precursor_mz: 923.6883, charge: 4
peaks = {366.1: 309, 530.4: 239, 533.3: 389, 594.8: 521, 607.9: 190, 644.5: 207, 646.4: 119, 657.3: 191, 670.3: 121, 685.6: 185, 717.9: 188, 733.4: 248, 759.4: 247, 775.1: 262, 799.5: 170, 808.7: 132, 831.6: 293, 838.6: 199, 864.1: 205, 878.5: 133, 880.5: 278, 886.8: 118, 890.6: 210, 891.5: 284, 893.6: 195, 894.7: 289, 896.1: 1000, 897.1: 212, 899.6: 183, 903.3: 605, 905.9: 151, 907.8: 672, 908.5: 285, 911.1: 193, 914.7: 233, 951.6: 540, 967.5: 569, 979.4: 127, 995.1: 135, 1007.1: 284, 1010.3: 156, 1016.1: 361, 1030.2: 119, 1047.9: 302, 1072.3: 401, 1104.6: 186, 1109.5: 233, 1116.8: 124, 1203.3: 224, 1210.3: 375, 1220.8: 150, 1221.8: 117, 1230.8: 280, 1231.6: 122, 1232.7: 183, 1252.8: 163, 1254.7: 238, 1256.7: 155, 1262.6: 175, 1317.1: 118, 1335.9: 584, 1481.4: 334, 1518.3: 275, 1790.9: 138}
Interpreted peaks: 530.4 is b3 | 533.3 is y4 | 594.8 is b8(2+) | 644.5 is b9(2+) | 646.4 is y5 | 717.9 is b10(2+) | 733.4 is y6 | 759.4 is b5 | 775.1 is b11(2+) | 831.6 is b12(2+) | 838.6 is y14(2+) | 878.5 is y22(3+) | 880.5 is y7 | 896.1 is b13(2+) | 903.3 is y15(2+) | 951.6 is y16(2+) | 967.5 is y8 | 1007.1 is y17-H2O(2+) | 1016.1 is y17(2+) | 1072.3 is y18(2+) | 1104.6 is y9 | 1116.8 is b17(2+) | 1203.3 is y20(2+) | 1230.8 is b19(2+) | 1232.7 is y10 | 1252.8 is y21(2+) | 1317.1 is y22(2+) | 1790.9 is b13
Top candidate: (tmt)-VSNTQYHEVM(ox)NLEPENTLDQHSFSLPTC(cam)R
Chance of being right: 0.99
Modifications: a TMT 6/10/11-plex tag on the N-terminus, oxidation on M10 and carbamidomethylation on C28
Elemental formula: C154[13C]4H244N43[15N]O54S2
Precursor error: -0.1 ppm
Cleavages seen: 19 of 28
Source protein: Centromere/kinetochore protein zw10 homolog (ZW10, O43264)
Location: 450-478
Species: Homo sapiens
Residues the ladder does not order: V1-N3, T4-Q5, Y6-H7, N16-T17, L18-D19, P26-R29

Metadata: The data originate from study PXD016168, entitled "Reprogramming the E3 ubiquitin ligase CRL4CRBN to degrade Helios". The sample analysed here came from Homo sapiens. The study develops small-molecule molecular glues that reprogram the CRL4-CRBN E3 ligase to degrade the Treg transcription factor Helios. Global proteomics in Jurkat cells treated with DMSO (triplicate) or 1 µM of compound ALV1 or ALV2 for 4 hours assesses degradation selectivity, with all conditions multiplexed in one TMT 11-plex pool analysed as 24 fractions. Conditions of this sample: run type: fraction series; strain: Jurkat; material: cells; health: T-cell acute lymphoblastic leukemia cell line; time: 4 hours; tmt channels: vehicle (DMSO) x3, ALV1 1 µM, ALV2 1 µM; fraction: 16. Proteins were proteolysed with trypsin. How were the spectra acquired? On Orbitrap Fusion Lumos, using CID. Fragment m/z values are accurate only to about 0.5.